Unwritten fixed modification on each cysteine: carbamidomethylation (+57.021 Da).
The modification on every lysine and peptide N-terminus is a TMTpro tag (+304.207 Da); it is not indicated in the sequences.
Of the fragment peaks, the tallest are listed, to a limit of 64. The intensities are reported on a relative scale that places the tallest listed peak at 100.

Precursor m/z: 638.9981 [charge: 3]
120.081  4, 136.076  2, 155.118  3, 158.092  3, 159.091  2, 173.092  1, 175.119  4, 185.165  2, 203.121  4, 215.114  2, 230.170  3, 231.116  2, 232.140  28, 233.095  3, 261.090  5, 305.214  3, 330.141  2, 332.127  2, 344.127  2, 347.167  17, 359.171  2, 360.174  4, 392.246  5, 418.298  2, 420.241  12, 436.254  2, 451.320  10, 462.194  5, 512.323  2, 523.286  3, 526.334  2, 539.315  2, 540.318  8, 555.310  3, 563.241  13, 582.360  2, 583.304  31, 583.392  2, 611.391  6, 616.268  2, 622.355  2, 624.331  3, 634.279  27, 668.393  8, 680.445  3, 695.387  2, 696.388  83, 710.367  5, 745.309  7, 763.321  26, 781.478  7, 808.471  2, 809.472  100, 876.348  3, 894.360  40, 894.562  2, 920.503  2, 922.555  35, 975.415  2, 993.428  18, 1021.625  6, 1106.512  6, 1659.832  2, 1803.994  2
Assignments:
175.119 y1 +R
232.140 y2 +G
347.167 y3 +D
462.194 y4 +D
563.241 y5 +T
634.279 y6 +A
763.321 y7 +E
894.360 y8 +M
993.428 y9 +V
1106.512 y10 +L
420.241 b1 +D
583.304 b2 +Y
696.388 b3 +L
809.472 b4 +L
922.555 b5 +L
1021.625 b6 +V
158.092 y1-17
215.114 y2-17
330.141 y3-17
616.268 y6-18
745.309 y7-18
876.348 y8-18
975.415 y9-18
392.246 a1
555.310 a2
668.393 a3
781.478 a4
894.562 a5
173.092 int AT
203.121 int VM-28
231.116 int VM
233.095 int ME-28
261.090 int ME
332.127 int MEA
136.076 imm(Y)
305.214 cleaved tag
Sequences that fit:
1. DYLLLVMEATDDGR, high, 99%
PTMs: only the fixed ones | Calculated mass: 1913.9729 Da | Explained intensity: 86% | Organism: Mus musculus | Residues whose order the peaks leave open: none

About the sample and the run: Sample species: Mus musculus. Conditions of this sample: material: chondrocytes; extract: total protein (unenriched); fraction: 03. Protease: trypsin. The instrument used was Orbitrap Fusion Lumos.